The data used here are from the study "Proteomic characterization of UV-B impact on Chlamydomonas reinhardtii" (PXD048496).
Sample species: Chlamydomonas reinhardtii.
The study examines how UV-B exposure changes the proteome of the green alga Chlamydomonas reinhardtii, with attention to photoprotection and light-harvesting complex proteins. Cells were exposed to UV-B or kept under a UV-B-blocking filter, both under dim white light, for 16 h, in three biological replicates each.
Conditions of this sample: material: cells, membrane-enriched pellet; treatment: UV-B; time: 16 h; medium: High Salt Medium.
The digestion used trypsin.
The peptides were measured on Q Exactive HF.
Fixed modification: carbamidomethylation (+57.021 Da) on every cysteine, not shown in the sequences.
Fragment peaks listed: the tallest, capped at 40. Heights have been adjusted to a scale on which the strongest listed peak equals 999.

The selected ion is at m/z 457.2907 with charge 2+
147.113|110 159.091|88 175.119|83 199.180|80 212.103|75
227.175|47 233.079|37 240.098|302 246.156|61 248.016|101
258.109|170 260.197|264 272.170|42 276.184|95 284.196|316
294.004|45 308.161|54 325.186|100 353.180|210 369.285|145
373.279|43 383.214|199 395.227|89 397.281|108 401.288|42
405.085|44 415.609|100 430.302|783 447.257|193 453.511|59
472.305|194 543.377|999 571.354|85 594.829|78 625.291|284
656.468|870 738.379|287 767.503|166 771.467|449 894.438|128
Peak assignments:
- 147.11: y1
- 199.18: internal LL-CO
- 227.18: internal LL
- 240.10: b2-H2O
- 258.11: b2
- 260.20: y2
- 284.20: internal LLG
- 353.18: b3-H2O
- 373.28: y3
- 397.28: internal LLGL
- 430.30: y4
- 543.38: y5
- 656.47: y6
- 767.50: y7-NH3
Interpretation: EQLLGLLK
Confidence: near certain, 99%
Modified residues: none
Monoisotopic mass: 912.5644 Da
Precursor mass error: +2.7 ppm
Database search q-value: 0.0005
Source protein: Eukaryotic translation initiation factor 3 subunit C (CHLRE_04g217550v5, A0A2K3DTD5)
Taxon: Chlamydomonas reinhardtii
Observed mass: 912.567 Da
Order taken from the database: E1-Q2